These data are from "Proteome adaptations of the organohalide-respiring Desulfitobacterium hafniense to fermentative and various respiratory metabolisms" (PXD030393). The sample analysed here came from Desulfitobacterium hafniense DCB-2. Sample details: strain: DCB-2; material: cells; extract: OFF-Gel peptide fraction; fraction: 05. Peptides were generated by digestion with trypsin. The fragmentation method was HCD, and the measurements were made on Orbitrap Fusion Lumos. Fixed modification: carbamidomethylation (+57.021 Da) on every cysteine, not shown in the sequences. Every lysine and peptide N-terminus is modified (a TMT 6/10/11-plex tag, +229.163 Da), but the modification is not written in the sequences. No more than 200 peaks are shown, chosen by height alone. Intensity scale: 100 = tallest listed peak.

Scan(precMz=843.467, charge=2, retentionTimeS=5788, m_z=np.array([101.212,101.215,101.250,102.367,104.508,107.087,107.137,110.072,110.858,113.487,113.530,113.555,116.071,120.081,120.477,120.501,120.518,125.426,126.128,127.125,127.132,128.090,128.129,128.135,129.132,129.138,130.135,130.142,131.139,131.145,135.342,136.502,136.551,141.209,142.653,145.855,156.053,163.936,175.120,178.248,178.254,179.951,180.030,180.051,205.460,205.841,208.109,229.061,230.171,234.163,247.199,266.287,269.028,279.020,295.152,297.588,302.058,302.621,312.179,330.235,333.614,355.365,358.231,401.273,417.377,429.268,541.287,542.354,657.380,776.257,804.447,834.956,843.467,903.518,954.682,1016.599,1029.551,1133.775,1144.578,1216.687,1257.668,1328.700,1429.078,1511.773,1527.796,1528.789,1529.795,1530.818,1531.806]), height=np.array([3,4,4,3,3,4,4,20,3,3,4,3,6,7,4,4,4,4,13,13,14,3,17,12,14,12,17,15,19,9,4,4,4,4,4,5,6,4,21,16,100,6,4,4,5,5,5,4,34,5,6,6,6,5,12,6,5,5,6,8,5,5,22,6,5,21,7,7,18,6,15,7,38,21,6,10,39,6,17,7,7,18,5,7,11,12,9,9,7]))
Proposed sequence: QAIDFVLEASAHR (prob. 0.99)
Monoisotopic mass: 1684.9100 Da
Backbone bonds with an ion: 11 of 12
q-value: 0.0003
Source protein: Radical SAM domain protein (Dhaf_4919, B8G0H7)
Position in protein: 149-161
Neutral mass: 1684.919 Da
Residues the ladder does not order: S10-A11
Fragment ions: 110.072 [imm. H], 120.081 [imm. F], 126.128 [reporter ion], 127.125 [reporter ion], 127.132 [reporter ion], 128.129 [reporter ion], 128.135 [reporter ion], 129.132 [reporter ion], 129.138 [reporter ion], 130.135 [reporter ion], 130.142 [reporter ion], 131.139 [reporter ion], 131.145 [reporter ion], 175.120 [y1], 230.171 [tag ion], 295.152 [y2-NH3], 312.179 [y2], 330.235 [a1], 358.231 [b1], 401.273 [a2], 429.268 [b2], 541.287 [y5], 542.354 [b3], 657.380 [b4], 804.447 [b5], 834.956 [precursor-NH3²⁺], 843.467 [precursor²⁺], 903.518 [b6], 1016.599 [b7], 1029.551 [y9], 1144.578 [y10], 1216.687 [b9], 1257.668 [y11], 1328.700 [y12]